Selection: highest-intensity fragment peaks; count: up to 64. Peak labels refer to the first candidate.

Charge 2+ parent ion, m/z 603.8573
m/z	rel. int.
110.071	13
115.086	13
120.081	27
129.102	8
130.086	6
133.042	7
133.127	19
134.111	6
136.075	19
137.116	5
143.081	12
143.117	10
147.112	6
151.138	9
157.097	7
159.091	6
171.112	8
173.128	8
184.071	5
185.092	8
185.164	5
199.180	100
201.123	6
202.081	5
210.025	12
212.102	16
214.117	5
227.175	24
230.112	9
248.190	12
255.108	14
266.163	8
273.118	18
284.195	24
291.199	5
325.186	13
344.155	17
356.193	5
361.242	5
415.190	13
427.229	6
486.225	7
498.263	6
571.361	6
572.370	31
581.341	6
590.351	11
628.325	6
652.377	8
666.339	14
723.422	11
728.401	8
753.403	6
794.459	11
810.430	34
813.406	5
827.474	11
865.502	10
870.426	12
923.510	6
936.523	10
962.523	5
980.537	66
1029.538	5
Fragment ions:
a2	199.18
y9	980.54
y7	810.43
b2	227.18
b3	284.20
immonium Y	136.08
y5	590.35
y1-H2O	129.10
y1	147.11
y8	923.51
y6	753.40
y1-NH3	130.09
y3	361.24
y9-H2O	962.52
Proposed peptide: LIGLGYTQTLK
Match confidence: 99%
Not ruled out: -
PTMs: none
Molecular formula: C56H95N13O16
Precursor mass error: -1.6 ppm
From protein: Non-selective voltage-gated ion channel VDAC1 (VDAC1, P21796)
Protein's organism: Homo sapiens
Order not shown by the fragments: T7-Q8, T9-L10

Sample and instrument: The specimen is from Homo sapiens. Recorded for this sample: material: cultured cells; method: SILAC triplex (light, medium, heavy), Q Exactive HCD DDA; mixed cell types: embryonic stem cells, embryonic stem cell-derived MSC, bone marrow-derived MSC; extract: chromatin-bound protein fraction; fraction: 12. The technique used to fragment the peptides was HCD.